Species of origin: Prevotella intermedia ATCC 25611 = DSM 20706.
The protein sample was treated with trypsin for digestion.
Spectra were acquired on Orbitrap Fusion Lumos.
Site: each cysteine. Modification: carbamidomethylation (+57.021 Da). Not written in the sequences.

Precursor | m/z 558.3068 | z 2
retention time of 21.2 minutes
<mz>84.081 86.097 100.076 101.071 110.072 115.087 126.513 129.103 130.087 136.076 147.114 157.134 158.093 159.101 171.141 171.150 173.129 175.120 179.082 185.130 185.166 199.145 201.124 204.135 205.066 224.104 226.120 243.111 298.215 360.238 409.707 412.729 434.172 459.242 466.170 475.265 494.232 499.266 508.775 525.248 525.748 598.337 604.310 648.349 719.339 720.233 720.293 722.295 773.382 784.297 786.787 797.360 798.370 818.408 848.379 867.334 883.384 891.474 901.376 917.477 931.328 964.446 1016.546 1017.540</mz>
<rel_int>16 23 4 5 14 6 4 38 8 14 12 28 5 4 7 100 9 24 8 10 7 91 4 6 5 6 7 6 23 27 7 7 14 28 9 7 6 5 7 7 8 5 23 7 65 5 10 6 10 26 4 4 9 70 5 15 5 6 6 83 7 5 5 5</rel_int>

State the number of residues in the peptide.
The peptide is 10 residues long.

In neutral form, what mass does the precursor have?
It comes to 1114.599 Da, via (m/z − 1.00728) × 2.

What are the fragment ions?
a2 171.150, b2 199.145, y8 917.477, y7 818.408, y6 719.339, y8++ 459.242, y3 360.238, y1 175.120, b3 298.215, y5 604.310, imm(K-NH3) 84.081, y7++ 409.707, y4 475.265, y9++ 508.775, y1-NH3 158.093, y9 1016.546

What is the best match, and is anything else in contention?
VVVVDEN[Deamidated]GKR
Conf.: 0.99
Next best: none in contention

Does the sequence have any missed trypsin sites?
1 left uncut: after K9.

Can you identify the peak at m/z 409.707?
Assignment for m/z 409.707: y7++, i.e. the last 7 residues (VDENGKR), charge 2+.